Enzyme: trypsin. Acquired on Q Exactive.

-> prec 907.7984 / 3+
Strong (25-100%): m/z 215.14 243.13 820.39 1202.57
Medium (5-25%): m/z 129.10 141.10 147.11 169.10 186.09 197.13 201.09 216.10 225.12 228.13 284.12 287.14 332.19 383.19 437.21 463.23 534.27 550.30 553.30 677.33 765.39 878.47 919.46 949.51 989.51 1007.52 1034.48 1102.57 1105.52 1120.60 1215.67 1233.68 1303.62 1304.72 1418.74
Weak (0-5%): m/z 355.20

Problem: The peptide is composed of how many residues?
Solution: Its length is 25 residues.

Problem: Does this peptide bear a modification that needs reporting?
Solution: Yes, it bears methylation on E19 and methylation on E20.

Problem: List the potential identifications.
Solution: ELLNTLADHLLANTPADVE[Methyl]E[Methyl]AMGQK, 90%

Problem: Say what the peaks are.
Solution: 129.10 y1-H2O, 141.10 internal PA-CO, 147.11 y1, 169.10 internal PA, 186.09 internal AN, 215.14 a2, 216.10 internal NT, 225.12 b2-H2O, 228.13 internal LN, 243.13 b2, 284.12 internal PAD, 287.14 internal ANT, 332.19 y3, 383.19 internal PADV, 437.21 internal LADH, 463.23 y4, 534.27 y5, 553.30 b5-H2O, 677.33 y6, 820.39 y7, 919.46 y8, 989.51 b9-H2O, 1007.52 b9, 1034.48 y9, 1105.52 y10, 1120.60 b10, 1202.57 y11, 1215.67 b11-H2O, 1233.68 b11, 1303.62 y12, 1304.72 b12